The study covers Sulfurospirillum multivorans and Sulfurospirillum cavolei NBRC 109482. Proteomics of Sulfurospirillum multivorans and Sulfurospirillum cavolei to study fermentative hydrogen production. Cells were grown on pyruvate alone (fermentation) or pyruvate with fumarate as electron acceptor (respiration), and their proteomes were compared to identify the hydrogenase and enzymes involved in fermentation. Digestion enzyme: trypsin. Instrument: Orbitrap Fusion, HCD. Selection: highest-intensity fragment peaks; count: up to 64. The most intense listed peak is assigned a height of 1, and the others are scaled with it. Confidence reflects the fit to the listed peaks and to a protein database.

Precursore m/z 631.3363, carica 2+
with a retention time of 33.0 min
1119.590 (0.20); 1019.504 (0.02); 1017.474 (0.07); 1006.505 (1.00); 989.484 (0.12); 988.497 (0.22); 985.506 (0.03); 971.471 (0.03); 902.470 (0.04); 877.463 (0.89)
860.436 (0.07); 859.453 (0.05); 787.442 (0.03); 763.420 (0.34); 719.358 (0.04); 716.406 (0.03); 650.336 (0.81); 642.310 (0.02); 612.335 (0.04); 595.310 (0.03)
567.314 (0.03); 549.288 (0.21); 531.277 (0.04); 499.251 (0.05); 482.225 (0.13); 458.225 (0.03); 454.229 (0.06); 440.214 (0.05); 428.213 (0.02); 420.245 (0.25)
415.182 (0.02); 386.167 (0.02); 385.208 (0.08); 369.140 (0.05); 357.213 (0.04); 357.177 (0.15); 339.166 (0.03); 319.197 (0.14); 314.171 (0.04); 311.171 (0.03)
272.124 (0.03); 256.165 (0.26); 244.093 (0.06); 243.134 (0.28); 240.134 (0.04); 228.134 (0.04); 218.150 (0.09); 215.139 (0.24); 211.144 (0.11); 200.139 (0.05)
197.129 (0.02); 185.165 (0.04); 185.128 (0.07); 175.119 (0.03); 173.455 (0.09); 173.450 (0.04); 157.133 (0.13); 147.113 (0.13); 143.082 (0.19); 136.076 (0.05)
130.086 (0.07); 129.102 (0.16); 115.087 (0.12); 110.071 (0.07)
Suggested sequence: AAIENLTETTAK, 99%
Modifications: none
Molecular formula: C53H92N14O21
Calculated monoisotopic mass: 1260.6561 Da
Explained intensity: 86%
Bond coverage: 10 of 11
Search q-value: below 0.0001
From protein: 3-oxoacyl-[acyl-carrier-protein] reductase FabG (fabG2, A0AA86ANZ7)
Protein's organism: Sulfurospirillum multivorans
Precursor neutral mass: 1260.658 Da
Order not shown by the fragments: none
Annotation: {"a2+": 115.087, "y1-H2O+": 129.102, "y1-NH3+": 130.086, "b2+": 143.082, "y1+": 147.113, "int(AI-CO)": 157.133, "int(AI)": 185.128, "int(LT-H2O)": 197.129, "y2-H2O+": 200.139, "int(LT)": 215.139, "y2+": 218.150, "int(NL)": 228.134, "int(IE)": 243.134, "int(EN)": 244.093, "b3+": 256.165, "int(AIE)": 314.171, "y3+": 319.197, "int(IEN-H2O)": 339.166, "int(IEN)": 357.177, "a4+": 357.213, "b4+": 385.208, "y4+": 420.245, "int(AIEN)": 428.213, "int(ENLT)": 458.225, "b5-NH3+": 482.225, "b5+": 499.251, "y5-H2O+": 531.277, "y5+": 549.288, "b6-NH3+": 595.310, "b6+": 612.335, "y6+": 650.336, "y7+": 763.420, "y8-H2O+": 859.453, "y8-NH3+": 860.436, "y8+": 877.463, "y9-H2O+": 988.497, "y9-NH3+": 989.484, "y9+": 1006.505, "y10+": 1119.590}